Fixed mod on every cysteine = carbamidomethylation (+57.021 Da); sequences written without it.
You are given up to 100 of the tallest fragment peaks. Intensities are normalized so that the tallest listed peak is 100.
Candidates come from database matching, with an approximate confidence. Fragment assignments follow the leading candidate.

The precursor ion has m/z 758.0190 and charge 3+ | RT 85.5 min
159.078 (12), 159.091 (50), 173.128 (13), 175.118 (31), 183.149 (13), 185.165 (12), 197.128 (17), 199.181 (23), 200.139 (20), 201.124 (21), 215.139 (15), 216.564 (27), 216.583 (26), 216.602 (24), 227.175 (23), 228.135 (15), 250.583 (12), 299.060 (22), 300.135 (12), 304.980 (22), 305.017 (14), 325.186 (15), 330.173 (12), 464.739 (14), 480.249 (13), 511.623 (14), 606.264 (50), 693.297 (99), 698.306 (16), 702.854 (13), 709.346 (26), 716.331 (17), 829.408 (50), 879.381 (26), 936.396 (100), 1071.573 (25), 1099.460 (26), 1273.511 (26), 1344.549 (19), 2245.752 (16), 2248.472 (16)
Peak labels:
mz,ion
936.396,y8
693.297,y6
829.408,b8
159.091,immonium W
606.264,y5
175.118,y1
1273.511,y11
879.381,y7
1099.460,y9
1344.549,y12
716.331,b7
197.128,b2-H2O
698.306,b7-H2O
215.139,b2
300.135,internal PMA
Peptide: LTDSPMALVASSYGWSGNMER
ID confidence: 99%
Modifications: none; Chemical formula: C97H150N26O33S2; Share of listed intensity explained: 55%; Order not shown by the fragments: L1-T2, D3-A7, G17-E20

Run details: Protein cleavage by trypsin. Instrument = Q Exactive HF-X; fragmentation = HCD.